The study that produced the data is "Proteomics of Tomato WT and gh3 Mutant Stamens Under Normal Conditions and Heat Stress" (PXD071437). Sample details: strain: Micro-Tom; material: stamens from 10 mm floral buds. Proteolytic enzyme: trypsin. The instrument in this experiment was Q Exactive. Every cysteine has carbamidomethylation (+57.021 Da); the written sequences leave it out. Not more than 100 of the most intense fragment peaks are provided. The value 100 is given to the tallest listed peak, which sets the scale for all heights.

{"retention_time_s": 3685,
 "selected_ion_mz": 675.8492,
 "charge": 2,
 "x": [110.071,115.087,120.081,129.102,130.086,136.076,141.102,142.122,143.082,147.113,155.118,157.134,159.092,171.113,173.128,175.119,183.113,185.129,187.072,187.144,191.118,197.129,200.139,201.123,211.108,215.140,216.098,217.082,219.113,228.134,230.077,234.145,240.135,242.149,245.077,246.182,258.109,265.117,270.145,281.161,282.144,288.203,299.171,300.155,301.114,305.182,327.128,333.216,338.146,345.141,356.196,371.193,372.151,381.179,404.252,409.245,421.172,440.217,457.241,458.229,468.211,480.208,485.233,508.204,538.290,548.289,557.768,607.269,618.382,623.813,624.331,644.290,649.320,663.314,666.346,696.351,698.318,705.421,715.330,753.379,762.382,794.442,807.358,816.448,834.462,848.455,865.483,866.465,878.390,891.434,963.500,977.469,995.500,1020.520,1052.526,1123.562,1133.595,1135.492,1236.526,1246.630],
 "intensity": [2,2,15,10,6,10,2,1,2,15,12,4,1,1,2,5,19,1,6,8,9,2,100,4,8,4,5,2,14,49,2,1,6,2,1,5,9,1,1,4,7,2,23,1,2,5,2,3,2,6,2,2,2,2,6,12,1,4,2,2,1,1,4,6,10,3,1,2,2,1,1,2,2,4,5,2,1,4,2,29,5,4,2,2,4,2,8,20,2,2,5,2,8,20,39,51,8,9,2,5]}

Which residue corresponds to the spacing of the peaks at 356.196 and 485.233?
The gap comes to 129.037. The residue that fits is glutamate (E), residue mass 129.043.

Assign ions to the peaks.
147.113 -> y1+ +K | 246.182 -> y2+ +V | 409.245 -> y3+ +Y | 538.290 -> y4+ +E | 666.346 -> y5+ +Q | 753.379 -> y6+ +S | 866.465 -> y7+ +I | 995.500 -> y8+ +E | 1052.526 -> y9+ +G | 1123.562 -> y10+ +A | 228.134 -> b2+ +NL | 299.171 -> b3+ +A | 356.196 -> b4+ +G | 485.233 -> b5+ +E | 129.102 -> y1-H2O+ | 130.086 -> y1-NH3+ | 649.320 -> y5-NH3+ | 848.455 -> y7-H2O+ | 211.108 -> b2-NH3+ | 281.161 -> b3-H2O+ | 282.144 -> b3-NH3+ | 468.211 -> b5-NH3+ | 200.139 -> a2+ | 457.241 -> a5+ | 157.134 -> internal LA-CO | 173.128 -> internal IS-CO | 183.113 -> internal IS-H2O | 185.129 -> internal LA | 187.072 -> internal GE | 201.123 -> internal IS | 216.098 -> internal SQ | 242.149 -> internal LAG | 258.109 -> internal QE | 300.155 -> internal GEI | 327.128 -> internal SQE-H2O | 345.141 -> internal SQE | 371.193 -> internal LAGE | 421.172 -> internal QEY | 508.204 -> internal SQEY | 136.076 -> immonium Y

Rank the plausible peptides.
  NLAGEISQEYVK [confident]